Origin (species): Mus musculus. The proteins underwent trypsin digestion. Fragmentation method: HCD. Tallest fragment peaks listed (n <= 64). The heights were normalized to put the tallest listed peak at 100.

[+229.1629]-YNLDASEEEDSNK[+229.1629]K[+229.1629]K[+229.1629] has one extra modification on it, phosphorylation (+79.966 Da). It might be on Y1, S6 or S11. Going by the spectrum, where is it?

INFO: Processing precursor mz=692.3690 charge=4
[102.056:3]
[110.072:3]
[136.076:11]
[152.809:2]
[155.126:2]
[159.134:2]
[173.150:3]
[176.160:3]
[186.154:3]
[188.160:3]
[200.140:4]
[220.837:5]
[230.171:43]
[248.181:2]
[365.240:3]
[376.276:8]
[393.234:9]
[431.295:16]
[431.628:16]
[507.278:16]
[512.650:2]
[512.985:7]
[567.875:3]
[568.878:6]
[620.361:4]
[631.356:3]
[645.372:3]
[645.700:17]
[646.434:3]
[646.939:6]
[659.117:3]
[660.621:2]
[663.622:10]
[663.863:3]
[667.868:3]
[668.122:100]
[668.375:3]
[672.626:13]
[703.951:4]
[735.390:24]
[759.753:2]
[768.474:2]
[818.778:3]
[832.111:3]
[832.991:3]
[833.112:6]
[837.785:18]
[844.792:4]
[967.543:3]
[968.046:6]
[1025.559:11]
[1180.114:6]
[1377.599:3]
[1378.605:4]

The ions b1 at 393.234, b2 at 507.278 and b4 at 735.390 fit S6 and not Y1. S6, not S11, is consistent with y5+++ at 431.295, y5++ at 646.434 and y6++ at 703.951. The peptide is [+229.1629]-YNLDAS[+79.9663]EEEDSNK[+229.1629]K[+229.1629]K[+229.1629]; the site is S6.

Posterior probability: 0.99
Fragment ions: Imm-E at 102.056 | Imm-Y at 136.076 | tag ion at 230.171 | a1 at 365.240 | y1 at 376.276 | b1 at 393.234 | y5+++ at 431.295 | y5+++ iso1 at 431.628 | b2 at 507.278 | y7+++ at 512.650 | b3 at 620.361 | y5++ at 646.434 | p-H3PO4++++ at 667.868 | y6++ at 703.951 | b4 at 735.390 | y7++ at 768.474 | y8++ at 832.991 | y11-H3PO4++ at 967.543 | y11-H3PO4++ iso1 at 968.046 | b10-H3PO4 at 1377.599 | b10-H3PO4 iso1 at 1378.605